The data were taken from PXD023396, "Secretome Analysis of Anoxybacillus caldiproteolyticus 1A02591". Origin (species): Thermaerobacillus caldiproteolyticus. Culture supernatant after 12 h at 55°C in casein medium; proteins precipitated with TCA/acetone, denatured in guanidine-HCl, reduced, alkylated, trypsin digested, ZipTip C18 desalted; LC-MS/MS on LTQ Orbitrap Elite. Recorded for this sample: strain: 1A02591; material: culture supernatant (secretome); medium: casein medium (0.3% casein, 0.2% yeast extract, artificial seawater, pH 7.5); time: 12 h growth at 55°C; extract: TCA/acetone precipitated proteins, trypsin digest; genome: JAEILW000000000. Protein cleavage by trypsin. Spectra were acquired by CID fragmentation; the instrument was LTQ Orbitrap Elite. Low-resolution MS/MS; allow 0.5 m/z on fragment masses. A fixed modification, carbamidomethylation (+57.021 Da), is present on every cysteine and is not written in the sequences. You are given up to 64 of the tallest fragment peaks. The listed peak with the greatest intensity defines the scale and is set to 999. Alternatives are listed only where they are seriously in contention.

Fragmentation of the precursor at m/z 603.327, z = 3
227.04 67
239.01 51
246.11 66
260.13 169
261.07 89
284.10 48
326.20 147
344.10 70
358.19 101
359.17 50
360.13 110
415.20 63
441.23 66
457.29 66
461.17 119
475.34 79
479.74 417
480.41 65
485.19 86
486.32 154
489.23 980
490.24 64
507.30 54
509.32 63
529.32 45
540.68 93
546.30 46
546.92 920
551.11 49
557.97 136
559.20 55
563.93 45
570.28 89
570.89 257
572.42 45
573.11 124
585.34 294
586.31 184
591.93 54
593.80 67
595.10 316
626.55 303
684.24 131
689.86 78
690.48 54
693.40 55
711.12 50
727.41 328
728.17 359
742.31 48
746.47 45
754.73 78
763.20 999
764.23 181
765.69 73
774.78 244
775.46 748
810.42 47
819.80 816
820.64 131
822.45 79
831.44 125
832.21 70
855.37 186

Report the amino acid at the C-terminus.
Lysine, symbol K.

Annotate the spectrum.
763.20 → y14^2+
546.92 → y15^3+
819.80 → y15^2+
727.41 → y13^2+
626.55 → y11^2+
774.78 → b15^2+
855.37 → y16^2+
260.13 → y2
557.97 → y10^2+
684.24 → y12^2+
831.44 → b16^2+
284.10 → b3

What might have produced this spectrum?
VAIASDHGGVNIREEIK [99%]

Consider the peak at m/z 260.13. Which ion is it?
The peak at m/z 260.13 is y2: the last 2 residues (IK), charge 1+.

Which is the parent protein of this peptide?
Ribose 5-phosphate isomerase B (HNR31_001240, A0A7V9Z5U1), residues 3 to 19.